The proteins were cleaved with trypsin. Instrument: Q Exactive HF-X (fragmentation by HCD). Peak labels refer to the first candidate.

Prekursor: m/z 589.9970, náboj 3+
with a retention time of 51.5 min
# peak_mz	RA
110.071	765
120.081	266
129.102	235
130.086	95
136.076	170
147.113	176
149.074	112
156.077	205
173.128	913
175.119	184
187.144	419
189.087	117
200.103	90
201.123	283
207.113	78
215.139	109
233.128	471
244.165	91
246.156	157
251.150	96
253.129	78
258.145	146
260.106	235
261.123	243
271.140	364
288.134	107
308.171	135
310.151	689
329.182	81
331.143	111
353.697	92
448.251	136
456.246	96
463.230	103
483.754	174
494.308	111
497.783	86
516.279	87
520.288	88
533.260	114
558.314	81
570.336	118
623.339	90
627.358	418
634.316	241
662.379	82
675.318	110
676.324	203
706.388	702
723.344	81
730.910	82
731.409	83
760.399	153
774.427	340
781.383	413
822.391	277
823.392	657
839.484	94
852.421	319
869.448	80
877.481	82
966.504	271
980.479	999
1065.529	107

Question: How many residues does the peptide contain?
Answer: The peptide has 16 residues.

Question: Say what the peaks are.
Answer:
110.07: imm H
120.08: imm F
175.12: y1+
246.16: y2+
308.17: b3+
456.25: y8++
497.78: b9++
558.31: b5+
570.34: y5+
627.36: y6+
662.38: y12++
730.91: y13++
731.41: y13++ iso1
774.43: y7+
839.48: b8-H2O+

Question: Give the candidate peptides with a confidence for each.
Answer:
1. LGHHIISVHFGPQVAR - almost certain
Probable co-eluting peptide: TVGAAFADVSSR/2 at m/z 590.80, with b2+ 201.12, b3+ 258.15, b4+ 329.18, y4+ 448.25, y6+ 634.32, y7+ 781.38, y8+ 852.42, y10+ 980.48